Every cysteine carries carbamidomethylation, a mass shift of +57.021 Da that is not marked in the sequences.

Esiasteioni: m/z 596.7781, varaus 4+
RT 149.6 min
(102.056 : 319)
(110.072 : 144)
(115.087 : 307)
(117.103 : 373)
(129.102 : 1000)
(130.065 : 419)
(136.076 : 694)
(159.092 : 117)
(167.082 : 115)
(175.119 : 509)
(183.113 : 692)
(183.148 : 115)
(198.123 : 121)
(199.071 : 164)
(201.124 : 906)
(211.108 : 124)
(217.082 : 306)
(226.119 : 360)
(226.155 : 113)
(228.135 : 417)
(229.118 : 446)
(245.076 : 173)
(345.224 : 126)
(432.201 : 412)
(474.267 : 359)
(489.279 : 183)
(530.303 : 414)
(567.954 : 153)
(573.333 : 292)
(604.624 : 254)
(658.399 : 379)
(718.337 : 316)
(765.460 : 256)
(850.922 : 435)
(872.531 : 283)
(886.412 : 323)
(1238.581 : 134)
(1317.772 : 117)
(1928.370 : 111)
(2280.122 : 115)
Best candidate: EVLDEDT[Phospho]DEEKETLKNQLR
Reliability: good, 90%
Other contenders: none
Chemical formula: C95H159N26O43P; Error: +1.7 ppm; Explained intensity: 30%; Backbone bonds with an ion: 5 of 18; Protein: Rab GTPase-activating protein 1 (RABGAP1, Q9Y3P9); Taxon: Homo sapiens; Neutral mass: 2383.083 Da
Matched peaks: 102.056 [a1], 175.119 [y1], 201.124 [a2], 211.108 [b2-H2O], 229.118 [b2], 530.303 [y4], 658.399 [y5], 850.922 [y14-H3PO4^2], 872.531 [y7]

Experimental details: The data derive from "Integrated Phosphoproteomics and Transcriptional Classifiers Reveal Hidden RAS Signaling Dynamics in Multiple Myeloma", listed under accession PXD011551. Species: Homo sapiens. Conditions of this sample: health: multiple myeloma; strain: MM.1S; extract: phosphopeptide enrichment (Fe3+-IMAC). Digestion enzyme: trypsin. Peptides were fragmented with HCD and the spectra were recorded on Q Exactive Plus.